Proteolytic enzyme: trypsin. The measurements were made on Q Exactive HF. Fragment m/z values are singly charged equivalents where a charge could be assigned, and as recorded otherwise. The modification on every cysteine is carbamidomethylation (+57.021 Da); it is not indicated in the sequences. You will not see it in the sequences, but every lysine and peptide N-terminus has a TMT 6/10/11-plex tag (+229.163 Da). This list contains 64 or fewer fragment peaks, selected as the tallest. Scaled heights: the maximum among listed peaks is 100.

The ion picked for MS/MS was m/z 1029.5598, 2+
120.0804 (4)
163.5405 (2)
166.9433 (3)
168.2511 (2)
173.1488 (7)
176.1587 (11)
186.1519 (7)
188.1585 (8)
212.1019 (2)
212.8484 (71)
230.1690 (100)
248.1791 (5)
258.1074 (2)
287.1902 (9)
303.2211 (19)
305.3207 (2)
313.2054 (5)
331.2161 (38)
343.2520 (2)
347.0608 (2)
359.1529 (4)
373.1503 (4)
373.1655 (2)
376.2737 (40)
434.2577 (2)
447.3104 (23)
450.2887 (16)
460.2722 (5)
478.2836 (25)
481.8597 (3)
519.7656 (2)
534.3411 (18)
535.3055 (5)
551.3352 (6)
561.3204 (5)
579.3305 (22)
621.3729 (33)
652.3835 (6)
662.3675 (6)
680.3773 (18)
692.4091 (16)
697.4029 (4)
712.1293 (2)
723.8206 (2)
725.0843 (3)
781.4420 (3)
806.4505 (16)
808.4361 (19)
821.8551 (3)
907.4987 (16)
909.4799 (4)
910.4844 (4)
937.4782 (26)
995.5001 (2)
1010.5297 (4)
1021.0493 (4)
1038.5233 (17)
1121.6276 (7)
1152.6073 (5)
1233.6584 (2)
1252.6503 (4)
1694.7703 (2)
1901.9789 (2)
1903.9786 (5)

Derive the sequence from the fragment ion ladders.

The 2+ precursor ion, m/z 1029.5598, has neutral mass 2057.105 Da.

y ladder, read from the C-terminal end, beginning with water plus a proton (19.018):
y1 376.2737: +357.2559 = K(+229.16)
y2 447.3104: +71.0367 = A
y3 534.3411: +87.0307 = S
y4 621.3729: +87.0318 = S
y5 692.4091: +71.0362 = A
y6 806.4505: +114.0414 = N
y7 907.4987: +101.0482 = T
y9 1121.6276: +214.1289 = a gap, perhaps L/I + T
From the final y ion to the whole peptide (MH+): 936.48 = an open gap

The b ladder begins at 1.007 (a proton) and is read from the N-terminus:
b1 331.2161: +330.2088 = T with the terminal +229.16
b2 478.2836: +147.0675 = F
b3 579.3305: +101.0469 = T
b4 680.3773: +101.0468 = T
b5 808.4361: +128.0588 = Q
b6 937.4782: +129.0421 = E
b7 1038.5233: +101.0451 = T
b9 1252.6503: +214.1270 = a gap, perhaps L/I + T

Between the cleavages of b 1038.5233 and y 907.4987, by the precursor mass: 113.10 = L/I

Result: TFTTQETLTNASSAK, 2057.105 Da (calculated). Note that the steps do not separate L from I.

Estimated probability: 0.99
Ion assignments:
imm(F)	120.0804
intact tag	230.1690
QE internal	258.1074
a1	303.2211
b1	331.2161
TQE internal	359.1529
y1	376.2737
y2	447.3104
a2	450.2887
b2-H2O	460.2722
b2	478.2836
y3	534.3411
a3	551.3352
y9²⁺	561.3204
b3	579.3305
y4	621.3729
a4	652.3835
b4-H2O	662.3675
b4	680.3773
y5	692.4091
y6	806.4505
b5	808.4361
y7	907.4987
a6	909.4799
a6 M+1	910.4844
b6	937.4782
a7	1010.5297
precursor-NH3²⁺	1021.0493
b7	1038.5233
y9	1121.6276
b9	1252.6503